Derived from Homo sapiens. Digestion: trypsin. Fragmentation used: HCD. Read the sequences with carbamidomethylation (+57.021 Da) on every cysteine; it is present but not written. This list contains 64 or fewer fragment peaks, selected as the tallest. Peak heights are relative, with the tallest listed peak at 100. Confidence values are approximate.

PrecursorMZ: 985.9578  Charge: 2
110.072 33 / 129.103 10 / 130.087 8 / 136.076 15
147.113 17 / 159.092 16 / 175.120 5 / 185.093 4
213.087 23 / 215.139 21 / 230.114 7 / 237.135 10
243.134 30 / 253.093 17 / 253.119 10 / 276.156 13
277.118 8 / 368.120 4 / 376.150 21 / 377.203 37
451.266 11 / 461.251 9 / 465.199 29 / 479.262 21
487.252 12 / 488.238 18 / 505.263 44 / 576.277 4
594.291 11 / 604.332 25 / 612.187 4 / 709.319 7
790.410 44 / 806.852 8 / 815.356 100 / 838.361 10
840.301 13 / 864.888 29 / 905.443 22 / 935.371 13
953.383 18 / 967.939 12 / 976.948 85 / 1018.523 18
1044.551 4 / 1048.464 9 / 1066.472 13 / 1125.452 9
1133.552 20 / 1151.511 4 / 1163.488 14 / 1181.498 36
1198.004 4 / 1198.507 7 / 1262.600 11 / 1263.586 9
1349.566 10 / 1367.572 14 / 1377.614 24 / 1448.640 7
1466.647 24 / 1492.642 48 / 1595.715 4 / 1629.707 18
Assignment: ELVHDDEDIDWVQTEK
Reliability: 0.99
Chemical formula: C85H127N21O33 | Calculated mass: 1969.8905 Da | Error: +5.3 ppm | Explained intensity: 84% | Bond coverage: 14 of 15 | Protein: Protein kinase C zeta type (PRKCZ, Q05513) | Protein positions: 286-301 | Neutral mass: 1969.901 Da | Order not fixed by the main ion series: E1-L2
Identified fragments:
110.072 → immonium H
129.103 → y1-H2O
130.087 → y1-NH3
147.113 → y1
159.092 → immonium W
215.139 → a2
230.114 → int. QT
237.135 → int. VH
243.134 → b2
253.093 → int. HD
276.156 → y2
368.120 → int. HDD
377.203 → y3
451.266 → a4
461.251 → b4-H2O
479.262 → b4
487.252 → y4-H2O
488.238 → y4-NH3
505.263 → y4
576.277 → b5-H2O
594.291 → b5
604.332 → y5
709.319 → b6
790.410 → y6
806.852 → y13-NH3^2
815.356 → y13^2
838.361 → b7
864.888 → y14^2
905.443 → y7
935.371 → b8-H2O
953.383 → b8
976.948 → parent-H2O^2
1018.523 → y8
1048.464 → b9-H2O
1066.472 → b9
1133.552 → y9
1163.488 → b10-H2O
1181.498 → b10
1262.600 → y10
1349.566 → b11-H2O
1367.572 → b11
1377.614 → y11
1448.640 → b12-H2O
1466.647 → b12
1492.642 → y12
1629.707 → y13